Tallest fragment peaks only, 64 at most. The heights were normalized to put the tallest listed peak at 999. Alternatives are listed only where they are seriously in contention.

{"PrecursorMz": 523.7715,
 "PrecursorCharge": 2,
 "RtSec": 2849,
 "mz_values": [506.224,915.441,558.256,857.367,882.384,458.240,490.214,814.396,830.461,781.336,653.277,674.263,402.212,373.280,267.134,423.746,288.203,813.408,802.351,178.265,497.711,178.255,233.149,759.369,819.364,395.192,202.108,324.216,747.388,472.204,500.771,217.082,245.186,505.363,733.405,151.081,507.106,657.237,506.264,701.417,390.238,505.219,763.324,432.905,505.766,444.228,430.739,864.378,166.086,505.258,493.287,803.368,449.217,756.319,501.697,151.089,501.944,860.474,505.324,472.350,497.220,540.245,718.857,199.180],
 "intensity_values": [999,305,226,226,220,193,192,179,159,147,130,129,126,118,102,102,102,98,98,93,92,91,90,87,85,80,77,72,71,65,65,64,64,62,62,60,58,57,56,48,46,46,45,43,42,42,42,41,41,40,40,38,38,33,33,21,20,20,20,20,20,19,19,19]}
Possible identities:
1. SEEDNVKLL (0.99)
Modified residues: none | Chemical formula: C44H75N11O18 | Calculated monoisotopic mass: 1045.5292 Da | Mass error: -0.7 ppm | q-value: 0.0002 | From protein: Folliculin (FLCN, Q8NFG4) | Protein's organism: Homo sapiens | Measured neutral mass: 1045.528 Da | Order taken from the database: S1-E2, D4-N5
Matched peaks: 217.08 b2, 245.19 y2, 373.28 y3, 449.22 b8-H2O^2, 472.35 y4, 657.24 b6-NH3, 674.26 b6, 701.42 y6, 802.35 b7, 830.46 y7, 915.44 b8

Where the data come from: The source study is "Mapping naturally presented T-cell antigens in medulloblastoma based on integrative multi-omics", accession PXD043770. The sample derives from Homo sapiens. Recorded for this sample: material: brain tumor tissue; clinical group: medulloblastoma; extract: HLA class I immunoprecipitation (W6/32). Proteolytic digestion was not part of the sample preparation. The instrument was Orbitrap Fusion Lumos, and the fragmentation method was CID.